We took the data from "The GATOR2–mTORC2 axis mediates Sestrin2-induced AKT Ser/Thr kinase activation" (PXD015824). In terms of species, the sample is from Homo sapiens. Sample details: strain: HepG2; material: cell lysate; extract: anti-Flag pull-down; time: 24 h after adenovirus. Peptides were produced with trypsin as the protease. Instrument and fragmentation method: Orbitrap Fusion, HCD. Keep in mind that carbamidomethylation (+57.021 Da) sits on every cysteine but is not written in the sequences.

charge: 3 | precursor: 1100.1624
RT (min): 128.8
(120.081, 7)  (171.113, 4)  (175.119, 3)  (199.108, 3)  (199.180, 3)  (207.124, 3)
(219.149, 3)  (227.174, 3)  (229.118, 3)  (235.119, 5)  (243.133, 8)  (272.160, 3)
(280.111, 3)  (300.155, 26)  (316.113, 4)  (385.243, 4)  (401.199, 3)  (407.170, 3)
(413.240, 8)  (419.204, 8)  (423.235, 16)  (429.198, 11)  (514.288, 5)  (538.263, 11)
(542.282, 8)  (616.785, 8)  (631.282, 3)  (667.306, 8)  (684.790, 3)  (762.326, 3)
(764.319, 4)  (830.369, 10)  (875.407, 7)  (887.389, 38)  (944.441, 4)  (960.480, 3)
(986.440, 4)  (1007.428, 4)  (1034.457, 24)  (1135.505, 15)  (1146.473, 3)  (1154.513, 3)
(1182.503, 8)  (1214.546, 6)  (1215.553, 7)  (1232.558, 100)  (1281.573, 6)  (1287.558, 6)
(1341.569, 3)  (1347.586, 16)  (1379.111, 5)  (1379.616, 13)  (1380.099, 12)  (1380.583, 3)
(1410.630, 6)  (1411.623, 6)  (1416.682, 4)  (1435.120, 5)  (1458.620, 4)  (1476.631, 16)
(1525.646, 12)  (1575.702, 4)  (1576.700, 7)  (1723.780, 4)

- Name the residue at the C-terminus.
  Arginine [R].

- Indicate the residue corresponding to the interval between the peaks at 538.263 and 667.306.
  Delta = 129.043; match: glutamate (E) (residue mass 129.043).

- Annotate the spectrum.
  175.119  y1
423.235  y3
538.263  y4
667.306  y5
830.369  y6
887.389  y7
1034.457  y8
1135.505  y9
1232.558  y10
616.785  y10 2+
1347.586  y11
1476.631  y12
1575.702  y13
1379.111  y23 2+
300.155  b3
413.240  b4
542.282  b5
960.480  b9
1416.682  b13
1723.780  b15
407.170  y6-NH3 2+
1214.546  y10-H2O
1458.620  y12-H2O
1435.120  y24-NH3 2+
272.160  a3
385.243  a4
514.288  a5
171.113  internal PT-CO
199.108  internal PT
199.180  internal IL-CO
207.124  internal PH-CO
227.174  internal IL
229.118  internal DI
235.119  internal PH
243.133  internal LE
419.204  internal PSPH
631.282  internal PSPHPD
120.081  Imm-F
1215.553  y10-H2O isotope
1379.616  y23 2+ isotope
1576.700  y13 isotope

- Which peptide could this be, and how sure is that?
  ADILEPSPHPDMLCFVEDPTFGYEDFTR
Probability correct: 99%
Lower-ranked matches: none in contention

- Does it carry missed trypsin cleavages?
  None present.

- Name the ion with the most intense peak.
  The peak at m/z 1232.558 is y10: the last 10 residues (PTFGYEDFTR), charge 1+.

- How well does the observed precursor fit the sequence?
  That is an error of +0.6 ppm, since the calculated m/z is 1100.1618.